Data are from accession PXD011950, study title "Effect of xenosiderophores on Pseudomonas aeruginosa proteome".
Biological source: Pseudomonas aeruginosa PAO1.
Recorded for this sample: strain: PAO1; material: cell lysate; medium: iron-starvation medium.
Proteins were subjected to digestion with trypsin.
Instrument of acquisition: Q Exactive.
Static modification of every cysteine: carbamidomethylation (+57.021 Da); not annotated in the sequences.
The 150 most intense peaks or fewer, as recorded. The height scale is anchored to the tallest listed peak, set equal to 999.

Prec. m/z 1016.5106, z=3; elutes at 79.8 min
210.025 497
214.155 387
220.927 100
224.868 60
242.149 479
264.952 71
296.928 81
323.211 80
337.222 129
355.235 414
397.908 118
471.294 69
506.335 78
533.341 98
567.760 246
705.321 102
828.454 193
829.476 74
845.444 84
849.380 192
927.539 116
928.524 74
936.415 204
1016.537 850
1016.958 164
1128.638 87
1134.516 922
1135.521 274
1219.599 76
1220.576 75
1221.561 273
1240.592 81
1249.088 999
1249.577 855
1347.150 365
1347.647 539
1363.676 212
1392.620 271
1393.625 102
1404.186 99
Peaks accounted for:
  849.38 y10
  936.42 y11
  1134.52 y13
  567.76 y13 2+
  1392.62 y17
  1249.09 y27 2+
  1347.15 y29 2+
  242.15 b2
  355.24 b3
  828.45 b15 2+
  337.22 b3-H2O
  533.34 b5-H2O
  214.16 a2
  323.21 internal PPK
  1135.52 y13 13C
  1347.65 y29 2+ 13C
  1393.63 y17 13C
Top hit: QILPVPPKPLDQSNQGGGSPTSGSGGQSGSGR
Reliability: strong
Theoretical neutral mass: 3046.5068 Da
Error: +1.0 ppm
Intensity explained: 58%
Bond coverage: 7 of 31
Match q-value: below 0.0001
From protein: Pyoverdine export membrane fusion protein PvdR (pvdR, Q9I191)
Residues: 261-292
Order not shown by the fragments: Q1-I2, P4-V5, P6-Q15, G16-S19, P20-T21, G23-R32